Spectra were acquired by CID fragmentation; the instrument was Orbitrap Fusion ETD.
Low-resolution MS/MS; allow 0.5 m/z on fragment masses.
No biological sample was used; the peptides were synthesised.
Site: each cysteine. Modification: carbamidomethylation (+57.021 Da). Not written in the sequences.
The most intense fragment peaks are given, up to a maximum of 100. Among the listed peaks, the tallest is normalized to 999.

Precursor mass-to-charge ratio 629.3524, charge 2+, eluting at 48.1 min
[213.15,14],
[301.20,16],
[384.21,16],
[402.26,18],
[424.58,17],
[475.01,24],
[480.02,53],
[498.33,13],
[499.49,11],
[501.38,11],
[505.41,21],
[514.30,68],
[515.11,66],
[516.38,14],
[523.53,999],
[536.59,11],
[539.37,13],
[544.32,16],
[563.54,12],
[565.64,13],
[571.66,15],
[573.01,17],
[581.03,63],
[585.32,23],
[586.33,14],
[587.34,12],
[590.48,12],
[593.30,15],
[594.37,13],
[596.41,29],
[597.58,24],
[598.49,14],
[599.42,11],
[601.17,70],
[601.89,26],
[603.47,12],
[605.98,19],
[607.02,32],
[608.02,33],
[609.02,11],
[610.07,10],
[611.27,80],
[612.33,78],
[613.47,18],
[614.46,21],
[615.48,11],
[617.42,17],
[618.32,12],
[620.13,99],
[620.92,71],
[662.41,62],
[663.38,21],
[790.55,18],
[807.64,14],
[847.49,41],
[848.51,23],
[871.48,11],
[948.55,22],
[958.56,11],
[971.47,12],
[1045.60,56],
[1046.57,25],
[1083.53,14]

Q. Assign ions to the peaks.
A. y9(2+) 523.53 | precursor-18(2+) 620.13 | y9-18(2+) 514.30 | y10(2+) 581.03 | y5 662.41 | y9 1045.60 | y7 847.49 | b6 596.41 | y9 13C 1046.57 | y8(2+) 475.01 | y7 13C 848.51 | y8 948.55 | y5 13C 663.38

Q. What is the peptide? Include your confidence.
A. PDPTGKFNLIR (very high, 99%)

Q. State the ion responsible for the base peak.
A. It is y9(2+) at m/z 523.53: the last 9 residues (PTGKFNLIR), charge 2+.

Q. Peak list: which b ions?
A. b6.

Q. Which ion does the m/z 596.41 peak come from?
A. The annotation at m/z 596.41 is b6, which stands for the first 6 residues (PDPTGK), charge 1+.